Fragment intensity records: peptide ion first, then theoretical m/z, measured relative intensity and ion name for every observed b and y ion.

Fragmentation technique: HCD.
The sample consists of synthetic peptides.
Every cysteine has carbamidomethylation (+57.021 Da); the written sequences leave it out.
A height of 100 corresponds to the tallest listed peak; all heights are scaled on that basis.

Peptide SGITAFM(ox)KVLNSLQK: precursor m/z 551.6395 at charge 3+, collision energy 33
```
145.061 / 13% <b2+>
147.113 / 13% <y1+>
258.145 / 29% <b3+>
275.171 / 13% <y2+>
351.711 / 1% <y6++>
359.193 / 11% <b4+>
388.255 / 4% <y3+>
426.718 / 1% <b8++>
430.230 / 3% <b5+>
465.293 / 6% <y8++>
475.287 / 11% <y4+>
538.810 / 16% <y9++>
577.298 / 1% <b6+>
589.330 / 23% <y5+>
589.816 / 1% <b11++>
612.344 / 41% <y10++>
647.863 / 39% <y11++>
689.874 / 7% <b13++>
698.387 / 100% <y12++>
702.414 / 36% <y6+>
724.333 / 1% <b7+>
754.929 / 11% <y13++>
783.440 / 12% <y14++>
801.483 / 25% <y7+>
852.428 / 2% <b8+>
929.578 / 19% <y8+>
951.497 / 3% <b9+>
1076.613 / 5% <y9+>
1223.682 / 2% <y10+>
1294.719 / 1% <y11+>
```

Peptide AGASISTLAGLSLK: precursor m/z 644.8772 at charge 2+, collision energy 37
```
129.066 / 30% <b2+>
147.113 / 15% <y1+>
200.103 / 25% <b3+>
260.197 / 10% <y2+>
287.135 / 25% <b4+>
347.229 / 40% <y3+>
351.231 / 1% <y7++>
400.219 / 3% <b5+>
460.313 / 11% <y4+>
487.251 / 1% <b6+>
517.334 / 38% <y5+>
588.372 / 42% <y6+>
701.456 / 23% <y7+>
802.503 / 27% <y8+>
889.535 / 100% <y9+>
1002.619 / 18% <y10+>
1089.651 / 12% <y11+>
1160.688 / 1% <y12+>
1217.710 / 1% <y13+>
```

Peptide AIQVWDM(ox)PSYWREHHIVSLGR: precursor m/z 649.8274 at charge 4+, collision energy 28
```
175.119 / 4% <y1+>
185.128 / 29% <b2+>
261.161 / 9% <y7+++>
313.187 / 52% <b3+>
391.238 / 15% <y7++>
412.255 / 10% <b4+>
432.257 / 7% <y4+>
459.767 / 7% <y8++>
531.325 / 22% <y5+>
579.638 / 27% <y14+++>
598.335 / 3% <b5+>
602.339 / 2% <y10++>
628.649 / 34% <y15+++>
644.409 / 14% <y6+>
666.992 / 41% <y16+++>
695.379 / 8% <y11++>
729.018 / 100% <y17+++>
762.041 / 60% <y18+++>
775.366 / 2% <b12++>
776.910 / 6% <y12++>
781.468 / 5% <y7+>
804.727 / 25% <y19+++>
820.426 / 6% <y13++>
868.953 / 68% <y14++>
942.470 / 18% <y15++>
999.984 / 21% <y16++>
1093.023 / 16% <y17++>
```

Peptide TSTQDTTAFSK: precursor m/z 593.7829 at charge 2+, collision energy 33
```
147.113 / 21% <y1+>
189.087 / 40% <b2+>
234.145 / 42% <y2+>
381.213 / 36% <y3+>
449.219 / 10% <y8++>
452.250 / 28% <y4+>
499.743 / 11% <y9++>
553.298 / 23% <y5+>
654.346 / 41% <y6+>
769.373 / 100% <y7+>
897.431 / 45% <y8+>
998.479 / 40% <y9+>
1085.511 / 10% <y10+>
```

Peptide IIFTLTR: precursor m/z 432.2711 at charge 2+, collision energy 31
```
175.119 / 8% <y1+>
227.175 / 12% <b2+>
276.167 / 3% <y2+>
319.187 / 1% <y5++>
389.251 / 7% <y3+>
475.292 / 1% <b4+>
490.298 / 18% <y4+>
637.367 / 100% <y5+>
750.451 / 15% <y6+>
```

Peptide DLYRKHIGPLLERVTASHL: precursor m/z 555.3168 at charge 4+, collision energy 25
```
132.102 / 34% <y1+>
229.118 / 13% <b2+>
269.161 / 6% <y2+>
392.227 / 8% <y7++>
407.222 / 23% <b6++>
412.575 / 9% <y11+++>
463.764 / 73% <b7++>
469.277 / 7% <y13+++>
492.275 / 25% <b8++>
513.291 / 6% <y9++>
514.963 / 61% <y14+++>
531.307 / 11% <b13+++>
540.801 / 16% <b9++>
569.833 / 7% <y10++>
618.359 / 43% <y11++>
627.346 / 5% <y6+>
646.870 / 100% <y12++>
650.702 / 47% <b17+++>
664.050 / 60% <y17+++>
676.378 / 34% <b5+>
696.388 / 42% <b18+++>
703.412 / 44% <y13++>
718.406 / 8% <b12++>
771.941 / 7% <y14++>
813.437 / 14% <b6+>
896.515 / 13% <b15++>
```

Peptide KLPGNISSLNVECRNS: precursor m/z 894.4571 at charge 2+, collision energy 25
```
242.186 / 4% <b2+>
376.194 / 1% <y3+>
536.225 / 4% <y4+>
623.388 / 1% <b6+>
665.267 / 4% <y5+>
710.420 / 1% <b7+>
764.336 / 2% <y6+>
773.868 / 100% <y14++>
784.914 / 1% <b14++>
830.410 / 13% <y15++>
841.936 / 3% <b15++>
878.378 / 5% <y7+>
991.463 / 3% <y8+>
1078.495 / 4% <y9+>
1123.647 / 1% <b11+>
1165.527 / 11% <y10+>
1278.611 / 2% <y11+>
1392.654 / 1% <y12+>
1546.728 / 4% <y14+>
```

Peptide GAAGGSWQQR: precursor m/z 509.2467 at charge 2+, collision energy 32
```
129.066 / 52% <b2+>
175.119 / 15% <y1+>
200.103 / 20% <b3+>
257.124 / 3% <b4+>
303.178 / 18% <y2+>
314.146 / 2% <b5+>
352.677 / 7% <y5++>
381.188 / 2% <y6++>
409.699 / 9% <y7++>
431.236 / 25% <y3+>
445.217 / 10% <y8++>
617.315 / 34% <y4+>
704.347 / 31% <y5+>
761.369 / 51% <y6+>
818.390 / 100% <y7+>
889.427 / 42% <y8+>
```